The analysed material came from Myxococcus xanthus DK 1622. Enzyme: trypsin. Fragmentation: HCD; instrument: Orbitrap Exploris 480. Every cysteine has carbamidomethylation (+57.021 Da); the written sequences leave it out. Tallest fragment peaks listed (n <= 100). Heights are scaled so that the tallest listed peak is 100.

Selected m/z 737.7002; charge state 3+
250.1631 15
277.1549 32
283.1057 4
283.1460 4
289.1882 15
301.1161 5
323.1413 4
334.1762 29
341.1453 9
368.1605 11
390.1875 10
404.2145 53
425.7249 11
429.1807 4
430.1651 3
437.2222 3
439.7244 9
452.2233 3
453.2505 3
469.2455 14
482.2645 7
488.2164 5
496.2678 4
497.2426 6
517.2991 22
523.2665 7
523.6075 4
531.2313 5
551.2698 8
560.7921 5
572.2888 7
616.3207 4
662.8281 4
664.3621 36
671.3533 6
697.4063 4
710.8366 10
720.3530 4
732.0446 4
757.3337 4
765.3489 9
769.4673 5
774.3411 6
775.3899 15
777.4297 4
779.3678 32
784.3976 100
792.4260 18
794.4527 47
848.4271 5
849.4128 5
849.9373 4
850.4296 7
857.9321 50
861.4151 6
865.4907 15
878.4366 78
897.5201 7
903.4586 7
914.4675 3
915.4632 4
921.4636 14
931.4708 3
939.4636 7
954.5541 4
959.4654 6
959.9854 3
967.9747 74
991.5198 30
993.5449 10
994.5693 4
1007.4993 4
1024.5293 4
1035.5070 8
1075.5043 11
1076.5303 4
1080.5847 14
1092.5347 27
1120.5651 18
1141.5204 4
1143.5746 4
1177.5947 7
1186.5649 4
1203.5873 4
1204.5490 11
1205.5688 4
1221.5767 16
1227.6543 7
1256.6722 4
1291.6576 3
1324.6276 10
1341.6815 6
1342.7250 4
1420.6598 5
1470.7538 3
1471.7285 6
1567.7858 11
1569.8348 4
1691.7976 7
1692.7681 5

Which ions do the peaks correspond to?
y6: 697.4063
y7 +P: 794.4527
y8 +A: 865.4907
y9 +Q: 993.5449
y10 +S: 1080.5847
y11 +F: 1227.6543
y12 +N: 1341.6815
y12++: 671.3533
y13 +E: 1470.7538
y14 +P: 1567.7858
y14++: 784.3976
y15++ +F: 857.9321
y16++ +Y: 939.4636
y17++ +G: 967.9747
y18++ +I: 1024.5293
b2 +YI: 277.1549
b3 +G: 334.1762
b4 +Y: 497.2426
y7-NH3: 777.4297
y12-NH3++: 662.8281
y14-H2O++: 775.3899
y15-NH3++: 849.4128
y17-NH3++: 959.4654
a4: 469.2455
internal PEN: 341.1453
internal GYF: 368.1605
internal FPEN: 488.2164

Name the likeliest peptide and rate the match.
YIGYFPENFSQAPPRAEPK - 99%